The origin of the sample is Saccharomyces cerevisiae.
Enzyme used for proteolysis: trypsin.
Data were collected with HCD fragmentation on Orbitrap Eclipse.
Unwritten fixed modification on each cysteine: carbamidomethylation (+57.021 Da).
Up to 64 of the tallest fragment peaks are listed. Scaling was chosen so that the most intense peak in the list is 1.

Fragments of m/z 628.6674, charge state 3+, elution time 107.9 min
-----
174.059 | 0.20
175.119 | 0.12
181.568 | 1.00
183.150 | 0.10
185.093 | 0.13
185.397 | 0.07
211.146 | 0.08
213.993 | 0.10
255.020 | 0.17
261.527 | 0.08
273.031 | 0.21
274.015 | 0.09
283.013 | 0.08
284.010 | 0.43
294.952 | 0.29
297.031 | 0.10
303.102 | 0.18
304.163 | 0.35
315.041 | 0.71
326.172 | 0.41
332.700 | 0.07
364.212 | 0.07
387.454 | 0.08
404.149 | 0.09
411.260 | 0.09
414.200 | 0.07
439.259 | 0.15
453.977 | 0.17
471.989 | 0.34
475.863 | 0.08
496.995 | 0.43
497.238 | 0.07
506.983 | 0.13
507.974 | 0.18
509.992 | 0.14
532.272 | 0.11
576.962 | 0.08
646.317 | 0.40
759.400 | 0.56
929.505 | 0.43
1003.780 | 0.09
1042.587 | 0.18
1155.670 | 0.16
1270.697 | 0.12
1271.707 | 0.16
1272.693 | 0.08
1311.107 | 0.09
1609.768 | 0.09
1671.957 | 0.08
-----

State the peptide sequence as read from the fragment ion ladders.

The neutral mass of the precursor (m/z 628.6674, 3+) is 1882.980 Da.

y ions, from the C-terminus, starting at water plus a proton (19.018):
y1 175.119: +156.101 = R
y2 304.163: +129.044 = E
y4 532.272: +228.109 = a gap that could be D + L/I, or E + V, or M + P
y5 646.317: +114.045 = N
y6 759.400: +113.083 = L/I
y? 929.505: +170.105 = a gap that could be A + V, or G + L/I
y? 1042.587: +113.082 = L/I
y? 1155.670: +113.083 = L/I
y? 1270.697: +115.027 = D
From the last y ion up to MH+: 613.29 = an unread stretch

b series, N-terminal end first, starting from the mass of a proton (1.007):
b1 174.059: +173.052 = M with the terminal +42.01
b2 303.102: +129.043 = E
b3 404.149: +101.047 = T

Given the precursor mass, the b ion at 404.149 and the y ion at 1270.697 break bonds that are 210.15 apart: a gap that could be L/I + P

From these steps alone: [Acetyl]-MET{210.15}DLL{170.105}LN{228.109}ER. Read L as L or I.

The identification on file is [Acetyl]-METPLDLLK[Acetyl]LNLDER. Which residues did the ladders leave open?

210.15 Da is PL, whose residues add up to 210.137.
170.105 Da is K[Acetyl], whose residues add up to 170.106.
228.109 Da is LD, whose residues add up to 228.111.
Whole peptide: calculated 1882.971 Da, measured 1882.980.

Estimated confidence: 99%
Peaks accounted for: b1 at 174.059 | y1 at 175.119 | b2 at 303.102 | y2 at 304.163 | internal PLD at 326.172 | b3 at 404.149 | internal PLDL at 439.259 | y4 at 532.272 | y5 at 646.317 | y6 at 759.400 | y7 at 929.505 | y8 at 1042.587 | y9 at 1155.670 | y10 at 1270.697 | y10 iso1 at 1271.707